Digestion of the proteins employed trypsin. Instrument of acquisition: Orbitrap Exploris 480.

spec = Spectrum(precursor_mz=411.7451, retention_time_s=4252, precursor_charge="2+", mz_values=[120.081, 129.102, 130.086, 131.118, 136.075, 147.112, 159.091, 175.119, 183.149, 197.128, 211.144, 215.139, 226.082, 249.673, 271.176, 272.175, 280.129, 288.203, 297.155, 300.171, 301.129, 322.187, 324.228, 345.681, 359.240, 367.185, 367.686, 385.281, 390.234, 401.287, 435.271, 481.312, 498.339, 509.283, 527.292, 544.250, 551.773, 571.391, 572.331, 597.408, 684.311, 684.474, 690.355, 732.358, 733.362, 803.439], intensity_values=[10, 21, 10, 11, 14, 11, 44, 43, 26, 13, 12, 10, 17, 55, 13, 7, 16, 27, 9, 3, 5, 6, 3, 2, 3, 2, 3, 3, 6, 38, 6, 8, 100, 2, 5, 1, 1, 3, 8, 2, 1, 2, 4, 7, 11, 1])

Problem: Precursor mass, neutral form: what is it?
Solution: The value is 821.476 Da, the product of (m/z − 1.00728) and 2.

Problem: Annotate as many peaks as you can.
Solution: y1 175.119, PI-CO internal 183.149, VP internal 197.128, PI internal 211.144, b2 226.082, y4^2 249.673, y2-NH3 271.176, y2 288.203, a3 297.155, PII internal 324.228, y3 401.287, y4-NH3 481.312, y4 498.339, y5 597.408

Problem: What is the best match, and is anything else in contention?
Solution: {"(pyro)-QNVPIIR": "99%"}
Likely interfering peptide: ELWLYHTAAK [z=3] - y1 147.112, y4 390.234, y5 527.292, y6 690.355, y7 803.439